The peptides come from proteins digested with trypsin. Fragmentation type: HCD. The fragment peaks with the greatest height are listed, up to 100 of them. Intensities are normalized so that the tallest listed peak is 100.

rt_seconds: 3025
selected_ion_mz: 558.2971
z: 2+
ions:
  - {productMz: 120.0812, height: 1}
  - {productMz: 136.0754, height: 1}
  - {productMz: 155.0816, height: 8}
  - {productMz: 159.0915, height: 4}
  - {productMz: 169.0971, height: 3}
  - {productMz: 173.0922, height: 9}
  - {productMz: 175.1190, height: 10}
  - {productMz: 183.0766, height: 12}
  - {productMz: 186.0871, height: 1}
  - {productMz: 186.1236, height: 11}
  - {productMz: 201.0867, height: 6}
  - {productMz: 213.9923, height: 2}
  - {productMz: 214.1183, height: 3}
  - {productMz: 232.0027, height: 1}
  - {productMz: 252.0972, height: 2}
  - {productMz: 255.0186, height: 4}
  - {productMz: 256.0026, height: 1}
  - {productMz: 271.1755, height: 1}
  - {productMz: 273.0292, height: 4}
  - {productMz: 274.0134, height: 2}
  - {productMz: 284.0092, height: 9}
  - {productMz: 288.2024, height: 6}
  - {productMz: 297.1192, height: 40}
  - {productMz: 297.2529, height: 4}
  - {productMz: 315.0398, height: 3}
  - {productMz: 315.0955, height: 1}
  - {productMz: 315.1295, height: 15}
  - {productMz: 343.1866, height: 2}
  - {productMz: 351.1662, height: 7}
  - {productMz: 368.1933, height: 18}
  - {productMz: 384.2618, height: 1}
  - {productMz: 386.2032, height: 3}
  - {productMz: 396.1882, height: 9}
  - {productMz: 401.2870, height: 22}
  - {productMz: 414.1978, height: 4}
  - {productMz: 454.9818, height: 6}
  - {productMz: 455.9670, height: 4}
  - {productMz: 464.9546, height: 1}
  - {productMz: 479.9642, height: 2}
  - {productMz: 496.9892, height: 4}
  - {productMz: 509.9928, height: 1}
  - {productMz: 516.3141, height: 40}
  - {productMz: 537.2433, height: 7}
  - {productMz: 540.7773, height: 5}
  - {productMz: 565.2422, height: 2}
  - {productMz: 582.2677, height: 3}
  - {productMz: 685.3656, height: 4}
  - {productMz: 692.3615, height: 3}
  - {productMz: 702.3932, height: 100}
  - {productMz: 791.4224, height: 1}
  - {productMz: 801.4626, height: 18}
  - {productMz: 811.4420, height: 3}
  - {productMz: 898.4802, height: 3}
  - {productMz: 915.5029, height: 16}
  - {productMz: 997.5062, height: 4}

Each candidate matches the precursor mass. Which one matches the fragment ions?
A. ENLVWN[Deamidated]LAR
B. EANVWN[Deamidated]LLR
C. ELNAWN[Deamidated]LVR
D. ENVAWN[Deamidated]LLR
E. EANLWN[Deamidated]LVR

The answer is B.

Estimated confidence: firm
Peaks accounted for:
| m/z | ion |
|---|---|
| 159.0915 | imm. W |
| 173.0922 | a2+ |
| 175.1190 | y1+ |
| 183.0766 | b2-H2O+ |
| 186.0871 | AN internal |
| 186.1236 | NV-CO internal |
| 201.0867 | b2+ |
| 214.1183 | NV internal |
| 271.1755 | y2-NH3+ |
| 288.2024 | y2+ |
| 297.1192 | b3-H2O+ |
| 315.1295 | b3+ |
| 343.1866 | y5-NH3++ |
| 384.2618 | y3-NH3+ |
| 386.2032 | a4+ |
| 396.1882 | b4-H2O+ |
| 401.2870 | y3+ |
| 414.1978 | b4+ |
| 516.3141 | y4+ |
| 582.2677 | b5-H2O+ |
| 685.3656 | y5-NH3+ |
| 702.3932 | y5+ |
| 801.4626 | y6+ |
| 898.4802 | y7-NH3+ |
| 915.5029 | y7+ |